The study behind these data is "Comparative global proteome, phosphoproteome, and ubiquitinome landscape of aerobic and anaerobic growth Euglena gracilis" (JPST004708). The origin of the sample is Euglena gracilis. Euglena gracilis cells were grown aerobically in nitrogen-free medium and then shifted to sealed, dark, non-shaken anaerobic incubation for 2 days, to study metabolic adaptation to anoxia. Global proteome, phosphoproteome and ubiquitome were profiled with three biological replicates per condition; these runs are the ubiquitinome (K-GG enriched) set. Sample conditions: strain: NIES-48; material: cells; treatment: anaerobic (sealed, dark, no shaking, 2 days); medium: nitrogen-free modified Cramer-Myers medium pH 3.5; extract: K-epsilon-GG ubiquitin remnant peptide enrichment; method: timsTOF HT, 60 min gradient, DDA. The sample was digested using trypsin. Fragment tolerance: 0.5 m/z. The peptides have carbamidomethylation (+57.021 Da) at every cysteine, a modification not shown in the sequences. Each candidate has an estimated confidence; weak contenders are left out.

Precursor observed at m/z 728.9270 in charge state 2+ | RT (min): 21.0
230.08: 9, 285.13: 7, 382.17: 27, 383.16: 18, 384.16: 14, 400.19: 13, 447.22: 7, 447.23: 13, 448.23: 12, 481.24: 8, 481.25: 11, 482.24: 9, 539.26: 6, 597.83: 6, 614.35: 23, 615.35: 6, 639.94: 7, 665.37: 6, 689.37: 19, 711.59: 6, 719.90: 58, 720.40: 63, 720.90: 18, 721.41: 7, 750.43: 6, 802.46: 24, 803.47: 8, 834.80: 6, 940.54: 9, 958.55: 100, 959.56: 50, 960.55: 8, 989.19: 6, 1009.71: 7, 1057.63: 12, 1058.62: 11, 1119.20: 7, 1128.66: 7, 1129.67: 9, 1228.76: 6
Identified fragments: [(447.23, "y4"), (689.37, "y5"), (802.46, "y6"), (958.55, "y8"), (1057.63, "y9"), (1128.66, "y10"), (614.35, "y11++"), (665.37, "y12++"), (230.08, "b2"), (400.19, "b4"), (940.54, "y8-H2O"), (382.17, "b4-H2O"), (481.25, "b5-H2O"), (539.26, "b6-NH3"), (750.43, "b8-H2O"), (720.40, "p-H2O++"), (803.47, "y6 iso1"), (959.56, "y8 iso1")]
Proposed peptide: QTVAVGVIK[GG]SVNK (prob. 0.98)
Mods: a diglycine remnant of ubiquitin on K9
Elemental formula: C63H113N19O20
Monoisotopic mass: 1455.8409 Da
Intensity explained: 63%
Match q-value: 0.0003
Observed mass: 1455.839 Da